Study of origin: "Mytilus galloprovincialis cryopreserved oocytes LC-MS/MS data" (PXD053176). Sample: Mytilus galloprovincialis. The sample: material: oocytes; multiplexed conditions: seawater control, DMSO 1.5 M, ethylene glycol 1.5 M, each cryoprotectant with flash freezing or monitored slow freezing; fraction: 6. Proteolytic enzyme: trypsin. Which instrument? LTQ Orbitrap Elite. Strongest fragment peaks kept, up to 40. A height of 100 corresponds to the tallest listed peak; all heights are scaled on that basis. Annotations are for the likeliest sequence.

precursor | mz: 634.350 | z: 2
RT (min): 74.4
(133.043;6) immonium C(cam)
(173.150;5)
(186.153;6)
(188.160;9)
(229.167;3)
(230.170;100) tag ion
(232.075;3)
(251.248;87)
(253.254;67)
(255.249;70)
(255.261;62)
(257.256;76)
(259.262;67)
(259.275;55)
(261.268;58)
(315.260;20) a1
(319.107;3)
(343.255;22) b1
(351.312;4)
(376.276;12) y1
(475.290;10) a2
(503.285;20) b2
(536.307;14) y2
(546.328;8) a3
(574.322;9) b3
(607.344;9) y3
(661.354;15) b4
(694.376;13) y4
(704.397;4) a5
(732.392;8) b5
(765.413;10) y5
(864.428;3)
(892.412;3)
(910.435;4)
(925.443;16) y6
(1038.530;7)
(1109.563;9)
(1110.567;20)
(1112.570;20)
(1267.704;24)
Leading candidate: (tmt)-LC(cam)ASAC(cam)K(tmt) (confidence 99%)
Molecular formula: C47[13C]8H96N12[15N]2O15S2; Matched intensity: 31%; Bonds covered: 6 of 6; Source protein: Low-density lipoprotein receptor-related protein 4 (MGAL_10B090227, A0A8B6H8C3); Species: Mytilus galloprovincialis; Observed mass: 1266.685 Da; Residues whose order the peaks leave open: none